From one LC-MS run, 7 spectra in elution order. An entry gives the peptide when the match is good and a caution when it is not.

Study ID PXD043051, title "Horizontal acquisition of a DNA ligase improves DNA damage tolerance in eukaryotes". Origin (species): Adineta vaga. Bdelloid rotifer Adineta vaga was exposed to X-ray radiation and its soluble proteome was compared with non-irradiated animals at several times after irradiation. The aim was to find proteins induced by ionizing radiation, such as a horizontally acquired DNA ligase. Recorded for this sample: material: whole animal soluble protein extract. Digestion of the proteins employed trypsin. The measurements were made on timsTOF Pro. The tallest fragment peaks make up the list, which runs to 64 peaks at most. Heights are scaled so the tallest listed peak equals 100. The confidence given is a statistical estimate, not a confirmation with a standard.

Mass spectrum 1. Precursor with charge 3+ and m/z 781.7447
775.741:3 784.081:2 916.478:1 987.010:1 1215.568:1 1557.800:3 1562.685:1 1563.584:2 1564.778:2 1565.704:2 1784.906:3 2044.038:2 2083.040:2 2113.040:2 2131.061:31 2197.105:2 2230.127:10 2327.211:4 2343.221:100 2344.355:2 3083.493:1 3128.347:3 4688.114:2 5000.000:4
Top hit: IVSASTRPSTANDKENLPSIDK [good, 90%]
Formula: C98H167N29O37
Neutral mass: 2342.212 Da
Fragment ions:
775.741 3 precursor-H2O(3+)
784.081 2 unassigned
916.478 1 unassigned
987.010 1 y18(2+)
1215.568 1 unassigned
1557.800 3 b15
1562.685 1 unassigned
1563.584 2 unassigned
1564.778 2 unassigned
1565.704 2 unassigned
1784.906 3 b17
2044.038 2 y19
2083.040 2 unassigned
2113.040 2 y20-H2O
2131.061 31 y20
2197.105 2 b21
2230.127 10 y21
2327.211 4 unassigned
2343.221 100 precursor
2344.355 2 unassigned
3083.493 1 unassigned
3128.347 3 unassigned
4688.114 2 unassigned
5000.000 4 unassigned

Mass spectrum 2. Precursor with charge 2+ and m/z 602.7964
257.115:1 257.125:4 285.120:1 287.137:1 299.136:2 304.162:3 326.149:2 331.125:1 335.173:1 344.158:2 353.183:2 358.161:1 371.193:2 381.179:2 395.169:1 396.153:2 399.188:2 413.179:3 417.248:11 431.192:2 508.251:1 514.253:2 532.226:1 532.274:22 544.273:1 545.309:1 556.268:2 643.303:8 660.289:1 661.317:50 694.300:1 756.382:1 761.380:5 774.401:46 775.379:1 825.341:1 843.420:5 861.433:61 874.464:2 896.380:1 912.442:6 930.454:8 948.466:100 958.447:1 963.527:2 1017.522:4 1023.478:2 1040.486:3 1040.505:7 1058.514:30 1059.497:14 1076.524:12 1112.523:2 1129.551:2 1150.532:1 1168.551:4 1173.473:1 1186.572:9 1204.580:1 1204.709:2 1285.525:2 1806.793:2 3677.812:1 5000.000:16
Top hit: GAQSSLEDLER [firm, 99%]
Formula: C48H81N15O21
Neutral mass: 1203.578 Da
Fragment ions:
257.115 1 unassigned
257.125 4 b3
285.120 1 unassigned
287.137 1 y2-NH3
299.136 2 unassigned
304.162 3 y2
326.149 2 b4-H2O
331.125 1 unassigned
335.173 1 unassigned
344.158 2 b4
353.183 2 unassigned
358.161 1 LED internal
371.193 2 unassigned
381.179 2 unassigned
395.169 1 unassigned
396.153 2 unassigned
399.188 2 unassigned
413.179 3 b5-H2O
417.248 11 y3
431.192 2 b5
508.251 1 unassigned
514.253 2 unassigned
532.226 1 unassigned
532.274 22 y4
544.273 1 b6
545.309 1 unassigned
556.268 2 unassigned
643.303 8 y5-H2O
660.289 1 unassigned
661.317 50 y5
694.300 1 unassigned
756.382 1 unassigned
761.380 5 unassigned
774.401 46 y6
775.379 1 unassigned
825.341 1 unassigned
843.420 5 y7-H2O
861.433 61 y7
874.464 2 unassigned
896.380 1 unassigned
912.442 6 unassigned
930.454 8 y8-H2O
948.466 100 y8
958.447 1 unassigned
963.527 2 unassigned
1017.522 4 unassigned
1023.478 2 unassigned
1040.486 3 unassigned
1040.505 7 unassigned
1058.514 30 y9-H2O
1059.497 14 y9-NH3
1076.524 12 y9
1112.523 2 unassigned
1129.551 2 y10-H2O
1150.532 1 unassigned
1168.551 4 unassigned
1173.473 1 unassigned
1186.572 9 unassigned
1204.580 1 precursor
1204.709 2 unassigned
1285.525 2 unassigned
1806.793 2 unassigned
3677.812 1 unassigned
5000.000 16 unassigned

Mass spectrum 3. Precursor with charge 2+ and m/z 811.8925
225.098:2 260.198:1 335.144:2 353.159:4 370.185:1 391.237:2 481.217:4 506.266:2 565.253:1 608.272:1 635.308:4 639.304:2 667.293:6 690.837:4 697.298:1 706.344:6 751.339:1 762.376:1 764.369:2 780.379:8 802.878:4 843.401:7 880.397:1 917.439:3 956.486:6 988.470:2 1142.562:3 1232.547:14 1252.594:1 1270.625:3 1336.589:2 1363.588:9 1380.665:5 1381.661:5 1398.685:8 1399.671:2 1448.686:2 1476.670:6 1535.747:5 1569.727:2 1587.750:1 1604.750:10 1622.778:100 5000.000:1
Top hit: SHQQWLHAEDMLK [firm, 99%]
Formula: C71H107N21O21S
Neutral mass: 1621.770 Da
Fragment ions:
225.098 2 b2
260.198 1 y2
335.144 2 b3-H2O
353.159 4 b3
370.185 1 unassigned
391.237 2 y3
481.217 4 b4
506.266 2 y4
565.253 1 unassigned
608.272 1 unassigned
635.308 4 y5
639.304 2 a5
667.293 6 b5
690.837 4 y11-H2O(2+)
697.298 1 unassigned
706.344 6 y6
751.339 1 unassigned
762.376 1 b6-H2O
764.369 2 unassigned
780.379 8 b6
802.878 4 precursor-H2O(2+)
843.401 7 y7
880.397 1 unassigned
917.439 3 b7
956.486 6 y8
988.470 2 b8
1142.562 3 y9
1232.547 14 b10
1252.594 1 unassigned
1270.625 3 y10
1336.589 2 unassigned
1363.588 9 b11
1380.665 5 y11-H2O
1381.661 5 y11-NH3
1398.685 8 y11
1399.671 2 unassigned
1448.686 2 unassigned
1476.670 6 b12
1535.747 5 y12
1569.727 2 unassigned
1587.750 1 unassigned
1604.750 10 unassigned
1622.778 100 precursor
5000.000 1 unassigned

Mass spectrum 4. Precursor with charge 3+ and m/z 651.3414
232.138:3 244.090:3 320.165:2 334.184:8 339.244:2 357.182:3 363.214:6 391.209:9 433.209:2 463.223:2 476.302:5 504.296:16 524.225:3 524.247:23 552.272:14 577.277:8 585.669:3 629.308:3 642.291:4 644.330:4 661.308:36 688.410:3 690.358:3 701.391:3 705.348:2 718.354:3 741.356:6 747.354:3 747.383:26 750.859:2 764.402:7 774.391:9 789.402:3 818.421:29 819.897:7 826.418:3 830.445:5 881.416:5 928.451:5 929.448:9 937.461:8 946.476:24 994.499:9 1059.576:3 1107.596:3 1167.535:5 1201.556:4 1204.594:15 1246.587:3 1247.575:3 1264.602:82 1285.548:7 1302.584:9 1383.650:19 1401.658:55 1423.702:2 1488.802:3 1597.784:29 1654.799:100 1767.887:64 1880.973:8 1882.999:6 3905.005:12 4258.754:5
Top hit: ALIGPVHPTEYLHYEGR [firm, 99%]
Formula: C90H134N24O25
Neutral mass: 1951.002 Da
Fragment ions:
232.138 3 y2
244.090 3 unassigned
320.165 2 unassigned
334.184 8 unassigned
339.244 2 unassigned
357.182 3 unassigned
363.214 6 unassigned
391.209 9 GPVH internal
433.209 2 unassigned
463.223 2 unassigned
476.302 5 unassigned
504.296 16 unassigned
524.225 3 unassigned
524.247 23 y4
552.272 14 y14(3+)
577.277 8 YLHY internal
585.669 3 unassigned
629.308 3 unassigned
642.291 4 unassigned
644.330 4 unassigned
661.308 36 y5
688.410 3 b7
690.358 3 unassigned
701.391 3 unassigned
705.348 2 unassigned
718.354 3 unassigned
741.356 6 PTEYLH internal
747.354 3 unassigned
747.383 26 unassigned
750.859 2 y12(2+)
764.402 7 unassigned
774.391 9 y6
789.402 3 unassigned
818.421 29 unassigned
819.897 7 unassigned
826.418 3 unassigned
830.445 5 unassigned
881.416 5 unassigned
928.451 5 unassigned
929.448 9 unassigned
937.461 8 y7
946.476 24 unassigned
994.499 9 unassigned
1059.576 3 unassigned
1107.596 3 unassigned
1167.535 5 y9
1201.556 4 unassigned
1204.594 15 unassigned
1246.587 3 y10-H2O
1247.575 3 y10-NH3
1264.602 82 y10
1285.548 7 unassigned
1302.584 9 unassigned
1383.650 19 y11-H2O
1401.658 55 y11
1423.702 2 unassigned
1488.802 3 unassigned
1597.784 29 y13
1654.799 100 y14
1767.887 64 y15
1880.973 8 y16
1882.999 6 unassigned
3905.005 12 unassigned
4258.754 5 unassigned

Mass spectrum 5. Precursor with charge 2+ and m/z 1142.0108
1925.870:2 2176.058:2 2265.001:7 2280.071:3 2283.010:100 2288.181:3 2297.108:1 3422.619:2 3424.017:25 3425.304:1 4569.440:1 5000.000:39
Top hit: ELDFGTTGDHMLC[Carbamidomethyl]IEEC[Carbamidomethyl]KK [tentative, 60%]
Neutral mass: 2282.007 Da
Fragment ions:
1925.870 2 y16
2176.058 2 unassigned
2265.001 7 unassigned
2280.071 3 unassigned
2283.010 100 precursor
2288.181 3 unassigned
2297.108 1 unassigned
3422.619 2 unassigned
3424.017 25 unassigned
3425.304 1 unassigned
4569.440 1 unassigned
5000.000 39 unassigned

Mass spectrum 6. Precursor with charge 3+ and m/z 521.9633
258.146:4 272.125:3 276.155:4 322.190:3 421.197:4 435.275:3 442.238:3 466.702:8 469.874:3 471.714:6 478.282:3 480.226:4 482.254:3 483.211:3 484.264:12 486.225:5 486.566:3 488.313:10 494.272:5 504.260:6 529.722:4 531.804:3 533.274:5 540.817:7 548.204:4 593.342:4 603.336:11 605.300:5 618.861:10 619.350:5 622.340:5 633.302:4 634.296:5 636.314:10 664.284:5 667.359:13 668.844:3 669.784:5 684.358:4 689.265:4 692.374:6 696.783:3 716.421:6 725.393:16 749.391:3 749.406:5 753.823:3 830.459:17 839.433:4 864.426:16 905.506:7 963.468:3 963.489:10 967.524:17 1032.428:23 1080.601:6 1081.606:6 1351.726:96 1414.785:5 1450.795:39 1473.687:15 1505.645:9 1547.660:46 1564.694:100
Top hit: LVDGVLHNIDVIEK [firm, 99%]
Formula: C70H118N18O22
Neutral mass: 1562.868 Da
Fragment ions:
258.146 4 y2-H2O
272.125 3 VDG internal
276.155 4 y2
322.190 3 unassigned
421.197 4 unassigned
435.275 3 unassigned
442.238 3 unassigned
466.702 8 unassigned
469.874 3 unassigned
471.714 6 unassigned
478.282 3 LHNI internal
480.226 4 unassigned
482.254 3 unassigned
483.211 3 unassigned
484.264 12 y8(2+)
486.225 5 unassigned
486.566 3 unassigned
488.313 10 y4
494.272 5 unassigned
504.260 6 unassigned
529.722 4 unassigned
531.804 3 y9-H2O(2+)
533.274 5 unassigned
540.817 7 unassigned
548.204 4 unassigned
593.342 4 unassigned
603.336 11 y5
605.300 5 unassigned
618.861 10 y11(2+)
619.350 5 unassigned
622.340 5 unassigned
633.302 4 unassigned
634.296 5 unassigned
636.314 10 unassigned
664.284 5 unassigned
667.359 13 y12-H2O(2+)
668.844 3 unassigned
669.784 5 unassigned
684.358 4 unassigned
689.265 4 unassigned
692.374 6 unassigned
696.783 3 unassigned
716.421 6 y6
725.393 16 unassigned
749.391 3 unassigned
749.406 5 unassigned
753.823 3 unassigned
830.459 17 y7
839.433 4 unassigned
864.426 16 unassigned
905.506 7 unassigned
963.468 3 unassigned
963.489 10 unassigned
967.524 17 y8
1032.428 23 unassigned
1080.601 6 y9
1081.606 6 y9 M+1
1351.726 96 y12
1414.785 5 unassigned
1450.795 39 y13
1473.687 15 unassigned
1505.645 9 unassigned
1547.660 46 unassigned
1564.694 100 unassigned

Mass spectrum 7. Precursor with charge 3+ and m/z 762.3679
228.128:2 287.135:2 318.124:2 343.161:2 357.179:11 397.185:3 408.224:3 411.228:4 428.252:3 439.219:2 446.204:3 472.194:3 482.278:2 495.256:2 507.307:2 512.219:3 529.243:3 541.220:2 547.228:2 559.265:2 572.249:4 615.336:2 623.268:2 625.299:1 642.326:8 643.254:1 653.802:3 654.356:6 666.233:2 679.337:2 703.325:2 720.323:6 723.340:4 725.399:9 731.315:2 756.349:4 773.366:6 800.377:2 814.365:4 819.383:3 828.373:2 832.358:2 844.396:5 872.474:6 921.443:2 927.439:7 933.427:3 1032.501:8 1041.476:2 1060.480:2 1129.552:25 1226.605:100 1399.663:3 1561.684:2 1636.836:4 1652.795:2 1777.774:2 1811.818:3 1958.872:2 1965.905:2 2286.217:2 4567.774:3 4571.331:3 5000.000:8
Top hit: INEVWMATNPPC[Carbamidomethyl]FAFVNFK [firm, 99%]
Formula: C107H153N25O27S2
Neutral mass: 2284.082 Da
Fragment ions:
228.128 2 unassigned
287.135 2 ATN internal
318.124 2 unassigned
343.161 2 NEV internal
357.179 11 b3
397.185 3 unassigned
408.224 3 y3
411.228 4 unassigned
428.252 3 unassigned
439.219 2 b4-NH3
446.204 3 unassigned
472.194 3 unassigned
482.278 2 unassigned
495.256 2 unassigned
507.307 2 unassigned
512.219 3 unassigned
529.243 3 NEVW internal
541.220 2 unassigned
547.228 2 unassigned
559.265 2 unassigned
572.249 4 unassigned
615.336 2 unassigned
623.268 2 PC[Carbamidomethyl]FAF internal
625.299 1 b5-NH3
642.326 8 b5
643.254 1 unassigned
653.802 3 unassigned
654.356 6 y5
666.233 2 unassigned
679.337 2 unassigned
703.325 2 unassigned
720.323 6 PPC[Carbamidomethyl]FAF internal
723.340 4 unassigned
725.399 9 y6
731.315 2 unassigned
756.349 4 unassigned
773.366 6 b6
800.377 2 unassigned
814.365 4 unassigned
819.383 3 unassigned
828.373 2 unassigned
832.358 2 unassigned
844.396 5 b7
872.474 6 y7
921.443 2 unassigned
927.439 7 b8-H2O
933.427 3 unassigned
1032.501 8 y8
1041.476 2 b9-H2O
1060.480 2 unassigned
1129.552 25 y9
1226.605 100 y10
1399.663 3 unassigned
1561.684 2 unassigned
1636.836 4 unassigned
1652.795 2 unassigned
1777.774 2 unassigned
1811.818 3 unassigned
1958.872 2 unassigned
1965.905 2 unassigned
2286.217 2 unassigned
4567.774 3 unassigned
4571.331 3 unassigned
5000.000 8 unassigned